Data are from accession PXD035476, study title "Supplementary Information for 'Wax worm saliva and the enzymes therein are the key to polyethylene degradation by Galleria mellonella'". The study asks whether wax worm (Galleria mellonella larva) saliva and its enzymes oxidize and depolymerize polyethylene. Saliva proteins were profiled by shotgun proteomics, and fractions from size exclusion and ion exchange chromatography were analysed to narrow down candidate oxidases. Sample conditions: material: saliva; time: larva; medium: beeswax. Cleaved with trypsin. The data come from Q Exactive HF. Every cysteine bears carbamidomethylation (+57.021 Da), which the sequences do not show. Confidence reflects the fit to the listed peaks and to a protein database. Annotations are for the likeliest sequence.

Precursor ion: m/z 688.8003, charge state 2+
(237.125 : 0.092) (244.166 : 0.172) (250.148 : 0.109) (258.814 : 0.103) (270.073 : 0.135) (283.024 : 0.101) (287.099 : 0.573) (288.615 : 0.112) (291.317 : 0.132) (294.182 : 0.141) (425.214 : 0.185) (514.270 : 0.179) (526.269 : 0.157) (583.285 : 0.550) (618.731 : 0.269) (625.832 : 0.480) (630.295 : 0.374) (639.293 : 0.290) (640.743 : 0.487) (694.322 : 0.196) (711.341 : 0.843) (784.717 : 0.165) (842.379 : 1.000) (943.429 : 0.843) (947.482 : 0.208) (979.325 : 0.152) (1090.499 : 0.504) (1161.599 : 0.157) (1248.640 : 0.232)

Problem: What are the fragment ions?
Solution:
- 842.379: y7
- 943.429: y8
- 711.341: y6
- 287.099: b3
- 583.285: y5
- 1090.499: y9
- 694.322: y6-NH3
- 425.214: y3
- 270.073: b3-NH3

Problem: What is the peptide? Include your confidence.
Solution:
* NGDFTMQGTYSR (99%)

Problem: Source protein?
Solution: Gloverin-like (LOC113517245, A0A6J1WQI3), residues 157 to 168.

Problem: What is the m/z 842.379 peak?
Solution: Assignment for m/z 842.379: y7, i.e. the last 7 residues (MQGTYSR), charge 1+.

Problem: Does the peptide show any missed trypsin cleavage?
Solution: None were missed.

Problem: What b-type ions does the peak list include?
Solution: b3.